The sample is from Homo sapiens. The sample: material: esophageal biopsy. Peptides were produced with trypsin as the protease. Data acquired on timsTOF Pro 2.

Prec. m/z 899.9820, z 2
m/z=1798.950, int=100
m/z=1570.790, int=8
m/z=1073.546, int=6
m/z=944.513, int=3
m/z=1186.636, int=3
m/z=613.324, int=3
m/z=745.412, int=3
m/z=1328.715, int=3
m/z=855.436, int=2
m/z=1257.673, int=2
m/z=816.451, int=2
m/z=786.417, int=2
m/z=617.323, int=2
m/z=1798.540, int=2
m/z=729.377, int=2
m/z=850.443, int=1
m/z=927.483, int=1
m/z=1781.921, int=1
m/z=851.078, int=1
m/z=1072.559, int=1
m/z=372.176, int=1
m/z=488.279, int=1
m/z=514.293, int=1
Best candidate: VELEAALQ[Deamidated]QAKEELAR [98%]
Modifications: deamidation on Q8
Chemical formula: C77H131N21O28
Theoretical neutral mass: 1797.9472 Da
Backbone bonds with an ion: 11 of 15
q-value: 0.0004
Source protein: Keratin, type II cytoskeletal 4 (KRT4, P19013)
Species: Homo sapiens
Order taken from the database: E2-L3, E13-R16
Marked peaks:
mz,ion
1798.95,precursor
1073.55,y9
944.51,y8
1186.64,y10
613.32,b6
745.41,y6
1328.72,y12
855.44,b8
1257.67,y11
816.45,y7
617.32,y5
729.38,y13 2+
850.44,y15 2+
927.48,y8-NH3
372.18,int(ELE)
488.28,y4